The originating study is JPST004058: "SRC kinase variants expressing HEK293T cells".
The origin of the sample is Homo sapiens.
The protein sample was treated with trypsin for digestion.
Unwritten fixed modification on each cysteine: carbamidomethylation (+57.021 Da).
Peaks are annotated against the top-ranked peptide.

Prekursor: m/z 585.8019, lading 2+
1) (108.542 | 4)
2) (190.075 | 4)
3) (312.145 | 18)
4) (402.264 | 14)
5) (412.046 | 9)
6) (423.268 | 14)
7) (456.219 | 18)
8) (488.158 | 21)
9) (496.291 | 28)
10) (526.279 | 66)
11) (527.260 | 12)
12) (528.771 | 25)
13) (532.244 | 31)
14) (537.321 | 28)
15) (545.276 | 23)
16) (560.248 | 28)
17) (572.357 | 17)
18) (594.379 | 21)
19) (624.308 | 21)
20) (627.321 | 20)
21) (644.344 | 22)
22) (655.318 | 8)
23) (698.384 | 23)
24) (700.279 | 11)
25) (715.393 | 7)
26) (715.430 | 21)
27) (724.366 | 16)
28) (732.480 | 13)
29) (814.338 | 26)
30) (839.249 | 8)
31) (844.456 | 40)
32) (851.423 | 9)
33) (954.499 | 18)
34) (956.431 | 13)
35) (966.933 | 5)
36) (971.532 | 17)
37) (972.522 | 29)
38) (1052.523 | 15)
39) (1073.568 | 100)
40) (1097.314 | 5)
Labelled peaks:
- 644.344: y5
- 715.393: y6 +A
- 456.219: b4
- 527.260: b5 +A
- 655.318: b6 +Q
- 627.321: y5-NH3
Best candidate: QAQQAQNVQR (high)
Mods: none
Calculated mass: 1169.5901 Da
Mass error: -0.8 ppm
Bond coverage: 3 of 9
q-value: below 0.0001
Protein's organism: Homo sapiens
Observed mass: 1169.589 Da
Order not fixed by the main ion series: Q1-Q4, N7-R10